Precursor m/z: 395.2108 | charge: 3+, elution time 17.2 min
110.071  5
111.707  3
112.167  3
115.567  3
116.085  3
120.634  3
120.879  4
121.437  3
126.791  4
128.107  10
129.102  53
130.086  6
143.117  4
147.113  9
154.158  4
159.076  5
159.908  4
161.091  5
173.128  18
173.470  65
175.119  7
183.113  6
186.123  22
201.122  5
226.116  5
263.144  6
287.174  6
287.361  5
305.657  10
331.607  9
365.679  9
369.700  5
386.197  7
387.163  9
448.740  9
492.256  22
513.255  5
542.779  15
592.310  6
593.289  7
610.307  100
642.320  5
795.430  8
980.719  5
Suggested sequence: VTSTGKPGHGSR, 0.99
Calculated monoisotopic mass: 1182.6105 Da
Precursor error: +0.0 ppm
Share of listed intensity explained: 49%
Cleavages seen: 7 of 11
Measured neutral mass: 1182.611 Da
Annotation:
y6 610.307
y10(2+) 492.256
int GK 186.123
a2 173.128
y11(2+) 542.779
y6(2+) 305.657
y9(2+) 448.740
y8 795.430
y1 175.119
int TGK 287.174
b2-H2O 183.113
precursor(2+) 592.310
imm. H 110.071
y5 513.255
int TG 159.076
b2 201.122

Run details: The biological source of the sample is Sus scrofa. Sample conditions: material: vocal fold; treatment: native (not decellularized). enzyme=trypsin. Which instrument? Orbitrap Fusion.